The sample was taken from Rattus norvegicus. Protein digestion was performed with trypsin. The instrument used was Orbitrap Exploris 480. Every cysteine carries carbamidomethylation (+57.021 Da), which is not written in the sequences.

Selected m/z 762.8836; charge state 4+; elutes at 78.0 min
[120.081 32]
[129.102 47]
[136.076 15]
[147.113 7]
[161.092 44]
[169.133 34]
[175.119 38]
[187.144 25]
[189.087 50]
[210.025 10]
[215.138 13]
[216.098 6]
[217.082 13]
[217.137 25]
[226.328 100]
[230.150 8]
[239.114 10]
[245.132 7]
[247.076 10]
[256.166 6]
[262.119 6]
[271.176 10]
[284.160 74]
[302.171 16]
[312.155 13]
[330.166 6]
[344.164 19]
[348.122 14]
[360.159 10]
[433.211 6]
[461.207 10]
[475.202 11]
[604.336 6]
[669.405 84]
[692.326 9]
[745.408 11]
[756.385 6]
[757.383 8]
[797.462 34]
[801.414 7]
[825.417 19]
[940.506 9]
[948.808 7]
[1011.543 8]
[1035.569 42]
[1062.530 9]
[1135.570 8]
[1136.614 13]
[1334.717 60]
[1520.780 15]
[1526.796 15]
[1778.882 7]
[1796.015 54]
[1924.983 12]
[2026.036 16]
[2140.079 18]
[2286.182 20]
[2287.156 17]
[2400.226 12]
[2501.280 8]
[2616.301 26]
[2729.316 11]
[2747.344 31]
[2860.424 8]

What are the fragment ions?
y1 (175.119), y6 (669.405), y7 (797.462), y9 (1035.569), y10 (1136.614), y12 (1334.717), y14 (1520.780), y15++ (825.417), y17 (1924.983), y18 (2026.036), y19 (2140.079), y20 (2287.156), y21 (2400.226), y22 (2501.280), y23 (2616.301), y24 (2747.344), y25 (2860.424), b2 (189.087), b3 (302.171), b4 (433.211), y2-NH3 (271.176), y16-H2O (1778.882), y20-NH3++ (1135.570), y24-H2O (2729.316), b3-H2O (284.160), a2 (161.092), internal-TL-CO (187.144), internal-TL (215.138), internal-NT (216.098), internal-DT (217.082), internal-LM-CO (217.137), internal-TK (230.150), internal-TH (239.114), internal-LM (245.132), internal-MD (247.076), internal-FN (262.119), internal-DTL-H2O (312.155), internal-DTL (330.166), internal-MDT (348.122), internal-LMD (360.159), internal-TLMD (461.207), F immonium (120.081)

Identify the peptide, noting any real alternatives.
1. STLMDTLFNTKFEGEPTTHTQPGVQLR - 99%

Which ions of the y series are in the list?
y1, y6, y7, y9, y10, y12, y14, y15, y17, y18, y19, y20, y21, y22, y23, y24 and y25.

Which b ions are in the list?
b2, b3 and b4.

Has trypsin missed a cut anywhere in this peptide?
1 missed, following K11.